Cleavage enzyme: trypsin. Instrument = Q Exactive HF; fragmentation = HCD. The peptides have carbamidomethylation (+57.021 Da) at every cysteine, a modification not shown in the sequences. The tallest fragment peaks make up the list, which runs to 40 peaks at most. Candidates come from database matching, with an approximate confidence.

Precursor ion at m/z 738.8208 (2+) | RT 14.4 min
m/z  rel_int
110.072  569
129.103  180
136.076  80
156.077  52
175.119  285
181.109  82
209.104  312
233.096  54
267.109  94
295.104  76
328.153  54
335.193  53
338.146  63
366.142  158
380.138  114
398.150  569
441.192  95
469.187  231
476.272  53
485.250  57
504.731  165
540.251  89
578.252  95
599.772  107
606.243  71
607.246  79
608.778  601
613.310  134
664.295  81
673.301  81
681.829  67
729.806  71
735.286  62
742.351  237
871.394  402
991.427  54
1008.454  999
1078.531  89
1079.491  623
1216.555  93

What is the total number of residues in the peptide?
Its length is 11 residues.

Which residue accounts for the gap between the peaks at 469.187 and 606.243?
The gap amounts to 137.056; the matching residue is histidine (H) at residue mass 137.059.

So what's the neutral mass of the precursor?
M = (m/z − 1.00728) × 2 = 1475.627 Da.

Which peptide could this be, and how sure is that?
MEHAHEEQYFR
Estimated confidence: 99%
Close rivals: none in contention

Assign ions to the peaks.
| m/z | ion |
|---|---|
| 1008.45 | y7 |
| 1079.49 | y8 |
| 608.78 | y9^2 |
| 110.07 | imm(H) |
| 398.15 | b3 |
| 871.39 | y6 |
| 209.10 | HA internal |
| 175.12 | y1 |
| 742.35 | y5 |
| 469.19 | b4 |
| 504.73 | y7^2 |
| 613.31 | y4 |
| 380.14 | b3-H2O |
| 599.77 | y9-H2O^2 |
| 441.19 | a4 |
| 578.25 | a5 |
| 267.11 | EH internal |
| 1216.56 | y9 |
| 540.25 | y8^2 |
| 181.11 | HA-CO internal |
| 664.30 | y10-H2O^2 |
| 673.30 | y10^2 |
| 136.08 | imm(Y) |
| 606.24 | b5 |
| 338.15 | EHA internal |
| 735.29 | b6 |
| 485.25 | y3 |
| 991.43 | y7-NH3 |
| 233.10 | a2 |

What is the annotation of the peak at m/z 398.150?
m/z 398.150 is identified as b3, representing the first 3 residues (MEH), charge 1+.

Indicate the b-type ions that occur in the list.
b3, b4, b5 and b6.

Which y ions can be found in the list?
y1, y3, y4, y5, y6, y7, y8, y9 and y10.